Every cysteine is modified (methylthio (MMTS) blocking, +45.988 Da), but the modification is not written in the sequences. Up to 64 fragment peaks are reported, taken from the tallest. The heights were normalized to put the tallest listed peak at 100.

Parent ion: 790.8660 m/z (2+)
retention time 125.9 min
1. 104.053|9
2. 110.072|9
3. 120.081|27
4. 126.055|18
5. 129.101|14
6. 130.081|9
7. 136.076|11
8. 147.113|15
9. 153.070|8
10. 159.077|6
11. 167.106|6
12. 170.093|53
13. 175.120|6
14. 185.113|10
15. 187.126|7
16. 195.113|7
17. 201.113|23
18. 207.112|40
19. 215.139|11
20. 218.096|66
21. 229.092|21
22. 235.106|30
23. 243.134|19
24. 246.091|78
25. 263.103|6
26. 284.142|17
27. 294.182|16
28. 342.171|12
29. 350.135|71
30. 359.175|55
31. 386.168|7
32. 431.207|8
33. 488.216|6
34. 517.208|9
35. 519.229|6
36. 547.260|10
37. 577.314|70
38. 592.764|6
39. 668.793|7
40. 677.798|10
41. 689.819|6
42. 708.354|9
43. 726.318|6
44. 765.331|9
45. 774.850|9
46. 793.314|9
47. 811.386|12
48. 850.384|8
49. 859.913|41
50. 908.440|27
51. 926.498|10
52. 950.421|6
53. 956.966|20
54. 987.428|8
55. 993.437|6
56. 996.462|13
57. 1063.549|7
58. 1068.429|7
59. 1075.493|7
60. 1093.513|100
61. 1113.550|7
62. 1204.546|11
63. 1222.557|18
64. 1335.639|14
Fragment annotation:
y1 147.113
y2 294.182
y4 577.314
y5 708.354
y8 996.462
y9 1093.513
y9(2+) 547.260
y10 1222.557
y11 1335.639
b2 246.091
b3 359.175
b4 488.216
y1-18 129.101
y10-18 1204.546
a2 218.096
int LE-28 215.139
int LE 243.134
int PSSN 386.168
int PWF 431.207
int PSSNM 517.208
imm(M) 104.053
imm(F) 120.081
Peptide call: NMLEPSSNMPWFK
ID confidence: high, 99%
Other contenders: n/a
Mods: none
Theoretical neutral mass: 1579.7163 Da
Matched intensity: 49%
Bond coverage: 8 of 12
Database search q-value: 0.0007

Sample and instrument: The sample material stems from Gallus gallus. Sample details: strain: specific-pathogen-free White Leghorn; material: spleen; time: 4 days post-infection. Cleavage enzyme: trypsin. The measurements were made on Q Exactive.